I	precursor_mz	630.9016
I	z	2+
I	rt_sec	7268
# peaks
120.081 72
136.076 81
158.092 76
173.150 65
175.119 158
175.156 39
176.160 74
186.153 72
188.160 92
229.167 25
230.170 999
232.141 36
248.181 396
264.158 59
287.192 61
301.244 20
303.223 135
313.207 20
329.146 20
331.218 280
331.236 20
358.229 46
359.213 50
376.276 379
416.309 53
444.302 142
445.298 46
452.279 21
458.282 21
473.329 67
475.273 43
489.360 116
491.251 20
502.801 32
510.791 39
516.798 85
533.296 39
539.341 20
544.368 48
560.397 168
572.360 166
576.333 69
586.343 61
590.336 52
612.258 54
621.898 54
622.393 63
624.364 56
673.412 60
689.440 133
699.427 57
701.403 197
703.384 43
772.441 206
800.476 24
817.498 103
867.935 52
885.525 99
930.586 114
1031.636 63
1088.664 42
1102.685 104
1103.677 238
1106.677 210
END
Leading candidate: (tmt)-TLQEALK(tmt)
Certainty: 99%
Modified residues: a TMT 6/10/11-plex tag on the N-terminus and a TMT 6/10/11-plex tag on K7
Mass error: +2.5 ppm
Matched intensity: 54%
Backbone bonds with an ion: 6 of 6
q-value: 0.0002
Residues the ladder does not order: none
Fragment ions:
376.276	y1 +K(tmt)
489.360	y2 +L
560.397	y3 +A
689.440	y4 +E
817.498	y5 +Q
930.586	y6 +L
331.218	b1 +(tmt)-T
444.302	b2 +L
572.360	b3 +Q
701.403	b4 +E
772.441	b5 +A
885.525	b6 +L
800.476	y5-17
303.223	a1
416.309	a2
544.368	a3
673.412	a4
621.898	parent-18(2+)
622.393	parent-17(2+)
329.146	int. QEA
230.170	tag ion

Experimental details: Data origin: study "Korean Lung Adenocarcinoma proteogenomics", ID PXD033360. Taxonomy: Homo sapiens. Experimental condition: material: lung tissue; clinical group: never-smoker lung adenocarcinoma without EGFR or ALK alteration; extract: tryptic peptides, high-pH reversed-phase fraction, global proteome; fraction: 4. Protease: trypsin. Instrument and fragmentation method: Q Exactive, HCD.